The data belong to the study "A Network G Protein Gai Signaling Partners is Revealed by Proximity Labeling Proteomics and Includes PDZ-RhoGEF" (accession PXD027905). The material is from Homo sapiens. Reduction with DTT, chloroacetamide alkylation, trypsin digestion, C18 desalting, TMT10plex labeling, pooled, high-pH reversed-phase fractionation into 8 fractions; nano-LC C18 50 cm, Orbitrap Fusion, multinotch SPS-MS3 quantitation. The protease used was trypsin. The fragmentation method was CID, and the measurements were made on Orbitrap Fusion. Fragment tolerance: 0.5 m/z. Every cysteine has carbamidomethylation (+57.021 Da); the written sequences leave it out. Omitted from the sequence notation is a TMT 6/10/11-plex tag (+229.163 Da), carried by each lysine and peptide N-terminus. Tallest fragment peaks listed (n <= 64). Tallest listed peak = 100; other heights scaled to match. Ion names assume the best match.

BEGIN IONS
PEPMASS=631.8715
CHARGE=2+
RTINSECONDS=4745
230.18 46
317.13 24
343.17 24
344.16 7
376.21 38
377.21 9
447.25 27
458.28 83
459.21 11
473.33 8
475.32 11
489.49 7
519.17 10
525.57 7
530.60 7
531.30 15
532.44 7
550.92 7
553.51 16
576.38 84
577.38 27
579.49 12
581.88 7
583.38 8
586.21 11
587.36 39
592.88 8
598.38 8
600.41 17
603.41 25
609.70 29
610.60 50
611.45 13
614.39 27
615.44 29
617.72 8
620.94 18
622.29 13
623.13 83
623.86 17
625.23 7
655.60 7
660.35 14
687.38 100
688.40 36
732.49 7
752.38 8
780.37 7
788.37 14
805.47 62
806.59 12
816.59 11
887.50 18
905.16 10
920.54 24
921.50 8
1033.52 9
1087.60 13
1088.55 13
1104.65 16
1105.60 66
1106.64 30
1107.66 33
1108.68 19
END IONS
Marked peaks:
mz,ion
376.21,y_1 +K
475.32,y_2 +V
576.38,y_3 +T
805.47,y_5 +ND
920.54,y_6 +D
343.17,b_1 +L
458.28,b_2 +D
687.38,b_4 +ND
788.37,b_5 +T
887.50,b_6 +V
623.13,prec-H2O²⁺
377.21,y_1 M+1
459.21,b_2 M+1
577.38,y_3 M+1
688.40,b_4 M+1
806.59,y_5 M+1
921.50,y_6 M+1
Peptide candidates:
#1 LDNDTVK (fairly confident)
Modifications: only the fixed ones
Molecular formula: C49[13C]8H97N11[15N]2O18
Monoisotopic mass: 1261.7284 Da
Mass error: +0.1 ppm
Share of listed intensity explained: 45%
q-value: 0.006
From protein: Msx2-interacting protein (SPEN, Q96T58)
Protein positions: 903-909
Protein's organism: Homo sapiens
Residues the ladder does not order: N3-D4